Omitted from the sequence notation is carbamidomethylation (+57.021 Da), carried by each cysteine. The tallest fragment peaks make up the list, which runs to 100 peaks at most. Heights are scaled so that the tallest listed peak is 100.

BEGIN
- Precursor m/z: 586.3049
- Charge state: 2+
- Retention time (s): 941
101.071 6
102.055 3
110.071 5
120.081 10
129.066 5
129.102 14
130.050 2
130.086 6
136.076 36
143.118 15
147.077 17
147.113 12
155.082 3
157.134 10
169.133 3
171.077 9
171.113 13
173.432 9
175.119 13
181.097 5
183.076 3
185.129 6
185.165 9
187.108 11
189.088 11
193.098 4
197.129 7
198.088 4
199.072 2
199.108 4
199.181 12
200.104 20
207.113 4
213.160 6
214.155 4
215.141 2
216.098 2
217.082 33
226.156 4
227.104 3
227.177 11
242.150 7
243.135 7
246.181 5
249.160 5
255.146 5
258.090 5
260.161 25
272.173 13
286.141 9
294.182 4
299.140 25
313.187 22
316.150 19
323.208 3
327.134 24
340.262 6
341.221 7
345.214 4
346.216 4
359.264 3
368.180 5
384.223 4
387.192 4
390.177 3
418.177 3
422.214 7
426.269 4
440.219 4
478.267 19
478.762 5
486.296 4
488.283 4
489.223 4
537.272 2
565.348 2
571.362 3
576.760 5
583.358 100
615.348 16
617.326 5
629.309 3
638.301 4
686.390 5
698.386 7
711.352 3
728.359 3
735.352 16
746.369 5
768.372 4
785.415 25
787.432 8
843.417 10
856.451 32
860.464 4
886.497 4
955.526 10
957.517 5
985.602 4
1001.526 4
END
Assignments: 175.119: y(1) +R; 272.173: y(2) +P; 486.296: y(4) +TL; 583.358: y(5) +P; 698.386: y(6) +D; 785.415: y(7) +S; 856.451: y(8) +A; 955.526: y(9) +V; 478.267: y(9)^2; 217.082: b(2) +TD; 316.150: b(3) +V; 387.192: b(4) +A; 255.146: y(2)-NH3; 565.348: y(5)-H2O; 199.072: b(2)-H2O; 189.088: a(2); 286.141: internal-DVA
Sequences that fit:
1. TDVASDPTLPR	99%
Mods: none
Monoisotopic mass: 1170.5881 Da
Intensity explained: 34%
Measured neutral mass: 1170.595 Da
Peptide ends: one end was not made by the enzyme
Residues whose order the peaks leave open: T1-D2, T8-L9

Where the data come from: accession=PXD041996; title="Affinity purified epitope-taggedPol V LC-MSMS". Derived from Arabidopsis thaliana. Conditions of this sample: strain: T87 cell line; material: cultured cells; genotype: stably expressing 3xFLAG-10xHis-NRPE1 and GFP; extract: anti-FLAG affinity purified Pol V complex; medium: JPL3 medium. Protein cleavage by trypsin. Recorded with HCD fragmentation (instrument: Q Exactive).